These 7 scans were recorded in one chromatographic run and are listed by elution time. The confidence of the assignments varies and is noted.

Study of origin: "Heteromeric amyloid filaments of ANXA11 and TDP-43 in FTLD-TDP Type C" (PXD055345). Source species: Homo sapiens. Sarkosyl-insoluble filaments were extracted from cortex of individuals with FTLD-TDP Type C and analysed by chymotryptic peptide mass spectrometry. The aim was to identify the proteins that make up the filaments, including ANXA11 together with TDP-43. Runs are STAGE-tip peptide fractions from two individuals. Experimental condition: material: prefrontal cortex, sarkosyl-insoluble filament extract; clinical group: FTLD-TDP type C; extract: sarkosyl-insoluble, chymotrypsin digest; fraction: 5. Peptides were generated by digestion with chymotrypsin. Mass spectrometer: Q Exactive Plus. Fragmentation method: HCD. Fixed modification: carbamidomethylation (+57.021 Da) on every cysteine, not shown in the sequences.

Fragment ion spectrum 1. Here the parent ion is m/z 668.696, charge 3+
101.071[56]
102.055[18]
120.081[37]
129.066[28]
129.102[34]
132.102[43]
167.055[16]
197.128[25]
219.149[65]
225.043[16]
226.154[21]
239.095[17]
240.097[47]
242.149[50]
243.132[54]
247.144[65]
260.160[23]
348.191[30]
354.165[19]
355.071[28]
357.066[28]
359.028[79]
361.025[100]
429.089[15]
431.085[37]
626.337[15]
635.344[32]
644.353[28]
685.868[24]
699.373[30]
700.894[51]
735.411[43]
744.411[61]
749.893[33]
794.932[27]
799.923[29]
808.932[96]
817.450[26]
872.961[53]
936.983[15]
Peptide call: FVTPKTTGARVELSEQQL (prob. 0.90)
Calculated monoisotopic mass: 2003.0688 Da
Marked peaks: imm Q 101.071, imm E 102.055, imm F 120.081, int. GA 129.066, y1 132.102, a2 219.149, int. PK 226.154, y2-H2O 242.149, y2-NH3 243.132, b2 247.144, y2 260.160, b3 348.191, b12-H2O(2+) 635.344, b12(2+) 644.353, b13(2+) 700.894, b14-H2O(2+) 735.411, b14(2+) 744.411, b15-H2O(2+) 799.923, b15(2+) 808.932, b16(2+) 872.961, b17(2+) 936.983

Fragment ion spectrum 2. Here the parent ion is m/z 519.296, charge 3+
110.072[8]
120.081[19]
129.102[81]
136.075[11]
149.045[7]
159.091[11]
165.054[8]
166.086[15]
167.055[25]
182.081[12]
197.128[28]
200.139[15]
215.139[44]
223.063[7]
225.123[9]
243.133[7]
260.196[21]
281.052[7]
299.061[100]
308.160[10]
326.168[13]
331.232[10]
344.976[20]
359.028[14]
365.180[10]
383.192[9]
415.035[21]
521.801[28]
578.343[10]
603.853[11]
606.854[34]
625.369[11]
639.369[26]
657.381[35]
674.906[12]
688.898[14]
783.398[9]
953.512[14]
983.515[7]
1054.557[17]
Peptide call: ELTGLARGGEQLAKL (prob. 0.90)
Calculated monoisotopic mass: 1554.8730 Da
Marked peaks: a2 215.139, b2-H2O 225.123, b2 243.133, y2 260.196, b3-H2O 326.168, y3 331.232, b4-H2O 383.192, y10(2+) 521.801, y11(2+) 578.343, y12(2+) 606.854, y13(2+) 657.381

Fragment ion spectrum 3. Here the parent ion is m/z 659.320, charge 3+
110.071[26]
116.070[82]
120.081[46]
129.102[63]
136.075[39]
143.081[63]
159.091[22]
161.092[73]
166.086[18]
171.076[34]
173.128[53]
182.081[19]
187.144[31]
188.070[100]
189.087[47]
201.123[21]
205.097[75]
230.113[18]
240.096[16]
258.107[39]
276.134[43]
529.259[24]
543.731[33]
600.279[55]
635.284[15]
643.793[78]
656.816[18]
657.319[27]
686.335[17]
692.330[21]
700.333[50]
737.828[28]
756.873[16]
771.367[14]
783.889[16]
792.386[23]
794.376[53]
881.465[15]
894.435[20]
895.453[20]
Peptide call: STSITQETMSRHDIIAW (prob. 0.90)
Calculated monoisotopic mass: 1974.9469 Da
Marked peaks: imm H 110.071, imm W 159.091, a2 161.092, b2-H2O 171.076, b2 189.087, y1 205.097, b3-H2O 258.107, y2 276.134, b13(2+) 737.828, b14(2+) 794.376, y15(2+) 894.435

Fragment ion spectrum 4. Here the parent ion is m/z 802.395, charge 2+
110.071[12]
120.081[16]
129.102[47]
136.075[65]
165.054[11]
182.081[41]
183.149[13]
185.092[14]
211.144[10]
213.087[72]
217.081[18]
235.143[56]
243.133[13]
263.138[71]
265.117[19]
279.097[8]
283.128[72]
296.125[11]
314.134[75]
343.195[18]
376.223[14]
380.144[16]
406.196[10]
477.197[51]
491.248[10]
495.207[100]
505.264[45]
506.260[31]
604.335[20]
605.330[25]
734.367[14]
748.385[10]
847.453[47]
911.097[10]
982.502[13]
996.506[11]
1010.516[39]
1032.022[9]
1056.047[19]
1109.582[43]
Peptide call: VYIEVKDYVPDTY (prob. 0.99)
Calculated monoisotopic mass: 1602.7817 Da
Marked peaks: imm Y 136.075, y1 182.081, int. PD-CO 185.092, int. PD 213.087, int. DT 217.081, a2 235.143, int. IE 243.133, b2 263.138, y2-H2O 265.117, int. DY 279.097, y2 283.128, int. PDT-H2O 296.125, int. PDT 314.134, int. VKD 343.195, b3 376.223, y3-H2O 380.144, int. YIE 406.196, y4-H2O 477.197, y4 495.207, b4 505.264, int. VKDY 506.260, b5 604.335, b7 847.453, b8 1010.516, b9 1109.582

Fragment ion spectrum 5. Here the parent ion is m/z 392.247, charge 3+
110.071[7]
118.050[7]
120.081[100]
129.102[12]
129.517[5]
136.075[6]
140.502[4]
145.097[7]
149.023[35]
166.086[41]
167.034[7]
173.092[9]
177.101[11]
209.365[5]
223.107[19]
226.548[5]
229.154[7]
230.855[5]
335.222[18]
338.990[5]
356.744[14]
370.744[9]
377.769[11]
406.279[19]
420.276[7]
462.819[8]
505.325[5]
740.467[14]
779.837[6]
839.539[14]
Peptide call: ATKGRLIVIGF (prob. 0.99)
Calculated monoisotopic mass: 1173.7234 Da
Marked peaks: imm F 120.081, a2 145.097, y1 166.086, b2 173.092, y2 223.107, b7(2+) 370.744, b8(2+) 420.276, b10(2+) 505.325, b7 740.467, b8 839.539

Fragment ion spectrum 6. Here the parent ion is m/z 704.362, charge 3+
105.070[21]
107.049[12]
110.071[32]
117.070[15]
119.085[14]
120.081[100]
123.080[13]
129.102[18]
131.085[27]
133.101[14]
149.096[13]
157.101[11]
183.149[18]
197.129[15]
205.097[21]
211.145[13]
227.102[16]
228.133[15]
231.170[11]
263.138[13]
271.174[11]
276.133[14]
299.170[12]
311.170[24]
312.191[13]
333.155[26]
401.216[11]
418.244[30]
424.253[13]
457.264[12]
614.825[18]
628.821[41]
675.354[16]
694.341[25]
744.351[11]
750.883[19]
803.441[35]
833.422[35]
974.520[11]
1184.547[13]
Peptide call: GAFGLPITVAHVDGQTHMLF (prob. 0.60)
Marked peaks: imm H 110.071, imm F 120.081, b3 276.133, int. PIT 312.191, b4 333.155, y15(2+) 833.422, y10 1184.547

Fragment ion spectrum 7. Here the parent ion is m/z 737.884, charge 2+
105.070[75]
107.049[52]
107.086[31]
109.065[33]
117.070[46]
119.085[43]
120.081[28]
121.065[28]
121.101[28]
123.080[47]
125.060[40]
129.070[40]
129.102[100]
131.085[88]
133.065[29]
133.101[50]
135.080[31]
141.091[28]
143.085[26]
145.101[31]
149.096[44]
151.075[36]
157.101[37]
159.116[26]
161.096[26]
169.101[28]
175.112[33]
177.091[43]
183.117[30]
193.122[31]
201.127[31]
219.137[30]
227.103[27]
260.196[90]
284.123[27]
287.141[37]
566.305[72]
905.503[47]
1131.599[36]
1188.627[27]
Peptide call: (+42.01)-MLGPEGGEGFVVKL (prob. 0.90)
Calculated monoisotopic mass: 1473.7538 Da
Marked peaks: imm F 120.081, y2 260.196, int. GPE 284.123, b2 287.141, y11(2+) 566.305, y9 905.503, y11 1131.599, y12 1188.627